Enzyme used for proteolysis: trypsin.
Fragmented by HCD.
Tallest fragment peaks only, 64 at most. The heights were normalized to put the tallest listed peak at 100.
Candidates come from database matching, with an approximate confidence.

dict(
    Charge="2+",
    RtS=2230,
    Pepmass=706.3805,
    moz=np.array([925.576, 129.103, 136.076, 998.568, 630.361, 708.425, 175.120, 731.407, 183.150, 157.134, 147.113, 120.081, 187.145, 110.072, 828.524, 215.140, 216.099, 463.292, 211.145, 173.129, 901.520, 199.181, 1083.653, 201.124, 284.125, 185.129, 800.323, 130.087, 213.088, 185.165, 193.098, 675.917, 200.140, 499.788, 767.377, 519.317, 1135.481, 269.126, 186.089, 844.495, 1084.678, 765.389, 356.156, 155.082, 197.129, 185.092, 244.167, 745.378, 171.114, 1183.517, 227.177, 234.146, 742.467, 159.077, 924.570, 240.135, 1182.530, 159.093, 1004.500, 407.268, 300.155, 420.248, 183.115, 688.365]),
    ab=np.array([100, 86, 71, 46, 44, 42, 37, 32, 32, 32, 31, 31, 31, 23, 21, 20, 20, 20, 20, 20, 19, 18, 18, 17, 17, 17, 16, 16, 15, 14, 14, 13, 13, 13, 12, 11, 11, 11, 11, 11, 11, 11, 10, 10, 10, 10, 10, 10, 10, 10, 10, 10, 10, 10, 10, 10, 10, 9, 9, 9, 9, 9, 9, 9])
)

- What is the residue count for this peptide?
  14 residues.

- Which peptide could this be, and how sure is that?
  AIDNPGLTPASSLR [firm, 99%]

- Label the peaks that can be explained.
  175.120: y_1+; 630.361: y_6+; 731.407: y_7+; 844.495: y_8+; 901.520: y_9+; 998.568: y_10+; 499.788: y_10++; 185.129: b_2+; 300.155: b_3+; 765.389: b_8-NH3+; 157.134: a_2+; 269.126: int. NPG

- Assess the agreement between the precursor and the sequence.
  The error is -0.2 ppm relative to the theoretical m/z of 706.3806.

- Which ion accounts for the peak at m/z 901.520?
  mz=901.520; ion=y_9+; description=the last 9 residues (GLTPASSLR), charge 1+

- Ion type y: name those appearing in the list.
  y1, y6, y7, y8, y9 and y10.

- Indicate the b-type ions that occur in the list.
  b2 and b3.